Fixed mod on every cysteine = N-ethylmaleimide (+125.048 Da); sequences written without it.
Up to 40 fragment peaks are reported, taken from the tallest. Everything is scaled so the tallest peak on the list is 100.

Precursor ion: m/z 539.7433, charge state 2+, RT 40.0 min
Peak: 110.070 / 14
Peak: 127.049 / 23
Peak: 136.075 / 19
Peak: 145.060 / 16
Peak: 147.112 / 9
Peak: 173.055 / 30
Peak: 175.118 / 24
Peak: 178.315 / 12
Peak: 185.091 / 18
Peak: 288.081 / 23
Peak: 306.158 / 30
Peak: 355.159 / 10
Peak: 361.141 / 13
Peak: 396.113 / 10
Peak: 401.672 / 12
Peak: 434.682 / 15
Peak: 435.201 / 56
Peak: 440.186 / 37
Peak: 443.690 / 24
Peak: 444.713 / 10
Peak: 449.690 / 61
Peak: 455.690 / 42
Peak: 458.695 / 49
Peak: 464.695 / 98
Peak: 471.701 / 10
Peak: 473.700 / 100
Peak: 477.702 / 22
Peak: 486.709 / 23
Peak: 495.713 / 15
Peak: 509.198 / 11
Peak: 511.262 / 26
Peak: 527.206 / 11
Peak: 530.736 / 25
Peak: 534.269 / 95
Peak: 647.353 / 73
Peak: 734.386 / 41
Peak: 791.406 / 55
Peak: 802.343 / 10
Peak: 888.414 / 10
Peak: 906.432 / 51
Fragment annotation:
- 175.12: y1
- 306.16: y2
- 435.20: y3
- 534.27: y4
- 647.35: y5
- 734.39: y6
- 791.41: y7
- 906.43: y8
- 173.06: b2
- 288.08: b3
- 888.41: y8-H2O
- 444.71: y8-H2O^2
- 527.21: b6-H2O
- 145.06: a2
- 530.74: precursor-H2O^2
Peptide call: GDDGSLVEMR
Certainty: firm
PTMs: none
Calculated monoisotopic mass: 1077.4761 Da
Mass error: -3.7 ppm
Matched intensity: 45%
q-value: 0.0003

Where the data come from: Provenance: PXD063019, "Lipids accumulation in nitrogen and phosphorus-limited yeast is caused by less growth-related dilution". The study covers Yarrowia lipolytica and Rhodotorula toruloides. Recorded for this sample: strain: IFO0880; material: cells; method: label-free data-dependent acquisition, Orbitrap Fusion Lumos. Digestion: trypsin. Fragmentation technique: HCD.